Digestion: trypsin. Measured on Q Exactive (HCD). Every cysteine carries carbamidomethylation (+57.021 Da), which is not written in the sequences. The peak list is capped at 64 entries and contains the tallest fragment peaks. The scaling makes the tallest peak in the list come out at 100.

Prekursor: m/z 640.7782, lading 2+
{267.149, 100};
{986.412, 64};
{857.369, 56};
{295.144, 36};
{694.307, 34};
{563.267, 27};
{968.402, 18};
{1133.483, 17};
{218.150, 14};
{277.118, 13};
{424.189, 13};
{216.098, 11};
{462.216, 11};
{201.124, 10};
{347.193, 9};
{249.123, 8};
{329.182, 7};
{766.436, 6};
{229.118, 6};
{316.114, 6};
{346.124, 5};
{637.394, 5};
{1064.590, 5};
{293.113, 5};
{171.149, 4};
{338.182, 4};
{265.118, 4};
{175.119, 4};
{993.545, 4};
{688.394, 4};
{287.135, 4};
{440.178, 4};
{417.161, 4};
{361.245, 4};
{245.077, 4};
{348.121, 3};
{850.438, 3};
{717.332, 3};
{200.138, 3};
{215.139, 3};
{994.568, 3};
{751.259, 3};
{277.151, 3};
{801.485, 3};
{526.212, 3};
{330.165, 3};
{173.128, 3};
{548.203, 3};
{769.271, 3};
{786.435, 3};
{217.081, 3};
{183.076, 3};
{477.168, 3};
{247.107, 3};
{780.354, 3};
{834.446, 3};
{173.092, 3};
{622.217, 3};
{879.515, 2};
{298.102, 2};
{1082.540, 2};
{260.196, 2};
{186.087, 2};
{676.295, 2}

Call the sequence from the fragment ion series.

Neutral precursor mass: 1279.542 Da, from m/z 640.7782 at charge 2+.

y ladder as read from the C-terminus, with water plus a proton (19.018) as the base:
y2 218.150: +199.132 = tentatively A + K, order unknown
y3 347.193: +129.043 = E
y4 462.216: +115.023 = D
y5 563.267: +101.051 = T
y6 694.307: +131.040 = M
y7 857.369: +163.062 = Y
y8 986.412: +129.043 = E
y9 1133.483: +147.071 = F
Last y ion to whole peptide (MH+): 147.07 = F

We read the b series from the N-terminus, starting from a proton (1.007):
b2 295.144: +294.137 = possibly F + F
b3 424.189: +129.045 = E

That gives FFEYMTDE<gap 199.132>; these steps do not settle the rest.

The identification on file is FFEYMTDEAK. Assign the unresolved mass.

AK accounts for the 199.132 gap (calc. 199.132).
The peptide's calculated mass is 1279.543 Da.

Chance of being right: 99%
Interpreted peaks: 218.150 = y2 +AK, 347.193 = y3 +E, 462.216 = y4 +D, 563.267 = y5 +T, 694.307 = y6 +M, 857.369 = y7 +Y, 986.412 = y8 +E, 1133.483 = y9 +F, 295.144 = b2 +FF, 424.189 = b3 +E, 200.138 = y2-H2O, 201.124 = y2-NH3, 329.182 = y3-H2O, 330.165 = y3-NH3, 676.295 = y6-H2O, 968.402 = y8-H2O, 267.149 = a2, 217.081 = int. TD, 245.077 = int. DE, 249.123 = int. FE-CO, 265.118 = int. EY-CO, 277.118 = int. FE, 293.113 = int. EY, 298.102 = int. DEA-H2O, 316.114 = int. DEA, 346.124 = int. TDE, 348.121 = int. MTD, 417.161 = int. TDEA, 440.178 = int. FEY, 477.168 = int. MTDE